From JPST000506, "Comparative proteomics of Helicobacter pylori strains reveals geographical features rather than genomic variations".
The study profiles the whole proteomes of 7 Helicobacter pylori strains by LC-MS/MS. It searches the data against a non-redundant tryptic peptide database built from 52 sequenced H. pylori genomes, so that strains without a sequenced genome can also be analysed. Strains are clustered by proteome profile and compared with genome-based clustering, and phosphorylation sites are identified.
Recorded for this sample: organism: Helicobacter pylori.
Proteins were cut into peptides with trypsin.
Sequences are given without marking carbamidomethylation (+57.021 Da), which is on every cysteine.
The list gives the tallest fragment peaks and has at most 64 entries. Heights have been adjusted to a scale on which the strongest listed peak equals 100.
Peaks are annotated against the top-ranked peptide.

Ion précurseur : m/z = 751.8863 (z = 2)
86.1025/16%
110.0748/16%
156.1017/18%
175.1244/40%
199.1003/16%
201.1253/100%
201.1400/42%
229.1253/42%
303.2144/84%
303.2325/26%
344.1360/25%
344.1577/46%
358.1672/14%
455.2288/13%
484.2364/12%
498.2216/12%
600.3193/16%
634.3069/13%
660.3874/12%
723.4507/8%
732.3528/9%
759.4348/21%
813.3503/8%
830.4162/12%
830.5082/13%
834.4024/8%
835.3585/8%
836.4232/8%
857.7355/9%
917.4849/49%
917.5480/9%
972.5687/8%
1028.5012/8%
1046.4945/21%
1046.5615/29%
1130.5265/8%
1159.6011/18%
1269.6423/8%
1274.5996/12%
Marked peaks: 175.1244 (y1) | 303.2144 (y2) | 660.3874 (y5) | 759.4348 (y6) | 917.4849 (y8) | 1046.5615 (y9) | 1159.6011 (y10) | 229.1253 (b2) | 344.1360 (b3) | 1028.5012 (y9-H2O) | 201.1253 (a2) | 358.1672 (internal DIE)
First choice: DIDIESAVLEDKR 0.99
Precursor error: -2.9 ppm
Intensity explained: 52%
Bonds covered: 8 of 12
Protein's organism: Helicobacter pylori
Neutral mass: 1501.758 Da
Residues whose order the peaks leave open: D1-I2, S6-A7, L9-D11